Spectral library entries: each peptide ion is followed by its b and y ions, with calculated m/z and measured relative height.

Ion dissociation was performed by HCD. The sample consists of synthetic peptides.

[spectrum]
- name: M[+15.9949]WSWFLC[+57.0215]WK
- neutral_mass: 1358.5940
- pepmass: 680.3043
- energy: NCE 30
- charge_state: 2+
1. 147.113 32 y1
2. 333.192 30 y2
3. 334.122 57 b2
4. 493.223 35 y3
5. 753.375 33 y5
6. 939.455 54 y6
7. 1026.487 100 y7

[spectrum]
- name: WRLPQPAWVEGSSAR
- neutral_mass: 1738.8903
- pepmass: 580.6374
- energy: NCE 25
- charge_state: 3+
1. 175.119 4 y1
2. 210.614 1 y4++
3. 246.156 2 y2
4. 277.166 1 b4++
5. 303.646 1 y6++
6. 333.188 4 y3
7. 341.195 19 b5++
8. 343.188 2 b2
9. 353.180 8 y7++
10. 389.722 22 b6++
11. 420.220 7 y4
12. 425.240 42 b7++
13. 446.220 13 y8++
14. 456.272 4 b3
15. 477.242 60 y5
16. 518.280 61 b8++
17. 530.265 30 y10++
18. 553.325 1 b4
19. 567.814 31 b9++
20. 606.284 100 y6
21. 632.335 6 b10++
22. 642.820 1 y12++
23. 660.846 2 b11++
24. 681.383 55 b5
25. 705.353 63 y7
26. 747.878 1 b13++
27. 777.413 1 y14++
28. 778.436 1 b6
29. 849.473 44 b7
30. 891.432 62 y8
31. 962.469 5 y9
32. 1035.552 17 b8
33. 1059.522 9 y10
34. 1134.621 4 b9

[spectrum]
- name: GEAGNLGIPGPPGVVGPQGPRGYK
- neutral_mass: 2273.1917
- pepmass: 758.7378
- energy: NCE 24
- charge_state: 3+
1. 147.113 1 y1
2. 187.071 2 b2
3. 258.108 1 b3
4. 315.130 1 b4
5. 367.198 1 y3
6. 429.173 1 b5
7. 451.746 1 y8++
8. 480.257 1 y9++
9. 529.791 1 y10++
10. 542.257 4 b6
11. 599.278 1 b7
12. 607.836 1 y12++
13. 620.352 1 y5
14. 656.362 1 y13++
15. 704.888 8 y14++
16. 712.362 6 b8
17. 733.399 3 y15++
18. 781.926 100 y16++
19. 809.415 1 b9
20. 838.468 5 y17++
21. 866.437 1 b10
22. 866.978 18 y18++
23. 902.484 1 y8
24. 923.520 4 y19++
25. 959.506 2 y9
26. 980.542 1 y20++
27. 1009.053 1 y21++
28. 1044.571 1 y22++
29. 1058.574 1 y10
30. 1214.664 1 y12
31. 1216.632 1 b14
32. 1311.717 1 y13
33. 1408.770 1 y14
34. 1465.791 1 y15
35. 1562.844 1 y16

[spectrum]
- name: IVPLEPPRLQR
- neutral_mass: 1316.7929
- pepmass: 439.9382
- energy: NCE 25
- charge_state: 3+
1. 175.119 1 y1
2. 213.160 8 b2
3. 310.213 1 b3
4. 383.738 11 y6++
5. 448.259 7 y7++
6. 504.801 9 y8++
7. 508.319 1 b9++
8. 553.327 100 y9++
9. 602.862 1 y10++
10. 766.468 1 y6

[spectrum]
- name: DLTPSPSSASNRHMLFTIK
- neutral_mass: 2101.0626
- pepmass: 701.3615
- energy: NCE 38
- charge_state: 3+
1. 147.113 51 y1
2. 229.118 100 b2
3. 260.197 24 y2
4. 330.166 17 b3
5. 361.245 23 y3
6. 508.313 18 y4
7. 621.397 5 y5
8. 659.358 4 y11++
9. 702.874 4 y12++
10. 746.390 16 y13++
11. 794.917 48 y14++
12. 838.433 25 y15++
13. 886.959 22 y16++
14. 889.496 7 y7

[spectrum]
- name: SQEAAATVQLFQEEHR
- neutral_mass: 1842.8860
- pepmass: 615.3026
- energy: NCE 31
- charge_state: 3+
1. 156.593 1 y2++
2. 175.119 19 y1
3. 216.098 100 b2
4. 312.178 28 y2
5. 345.140 24 b3
6. 349.664 1 y5++
7. 416.178 5 b4
8. 423.199 7 y6++
9. 441.220 16 y3
10. 479.741 5 y7++
11. 487.215 3 b5
12. 543.770 12 y8++
13. 558.252 2 b6
14. 570.263 28 y4
15. 593.304 16 y9++
16. 643.828 22 y10++
17. 659.299 3 b7
18. 679.347 24 y11++
19. 698.322 46 y5
20. 714.865 21 y12++
21. 750.384 24 y13++
22. 758.368 1 b8
23. 814.905 23 y14++
24. 845.390 93 y6
25. 886.427 1 b9
26. 958.474 67 y7
27. 1086.533 75 y8
28. 1185.601 27 y9
29. 1286.649 21 y10
30. 1357.686 6 y11
31. 1428.723 2 y12